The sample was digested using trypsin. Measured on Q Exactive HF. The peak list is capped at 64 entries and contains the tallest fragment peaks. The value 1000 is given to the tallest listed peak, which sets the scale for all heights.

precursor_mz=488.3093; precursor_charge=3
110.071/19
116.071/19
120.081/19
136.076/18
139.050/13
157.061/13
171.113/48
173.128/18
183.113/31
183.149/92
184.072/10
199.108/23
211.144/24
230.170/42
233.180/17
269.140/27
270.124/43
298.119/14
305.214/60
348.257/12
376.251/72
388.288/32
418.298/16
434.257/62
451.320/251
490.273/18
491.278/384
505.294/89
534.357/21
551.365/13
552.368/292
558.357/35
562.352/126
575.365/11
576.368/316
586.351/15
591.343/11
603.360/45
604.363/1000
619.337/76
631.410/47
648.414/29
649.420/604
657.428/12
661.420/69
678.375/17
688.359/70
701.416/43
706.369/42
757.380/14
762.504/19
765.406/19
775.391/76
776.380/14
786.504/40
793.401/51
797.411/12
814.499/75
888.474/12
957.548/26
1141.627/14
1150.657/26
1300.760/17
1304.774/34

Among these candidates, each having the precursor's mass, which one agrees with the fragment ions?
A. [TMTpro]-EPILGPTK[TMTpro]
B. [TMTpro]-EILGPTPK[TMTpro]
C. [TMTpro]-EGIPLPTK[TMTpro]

The answer is C, [TMTpro]-EGIPLPTK[TMTpro].

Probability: 0.99
Fragment matches: [(451.320, "y1 +K[TMTpro]"), (552.368, "y2 +T"), (649.420, "y3 +P"), (762.504, "y4 +L"), (434.257, "b1 +[TMTpro]-E"), (491.278, "b2 +G"), (604.363, "b3 +I"), (701.416, "b4 +P"), (814.499, "b5 +L"), (534.357, "y2-H2O"), (631.410, "y3-H2O"), (586.351, "b3-H2O"), (576.368, "a3"), (786.504, "a5"), (171.113, "internal GI"), (183.149, "internal IP-CO"), (199.108, "internal PT"), (211.144, "internal IP"), (305.214, "cleaved tag")]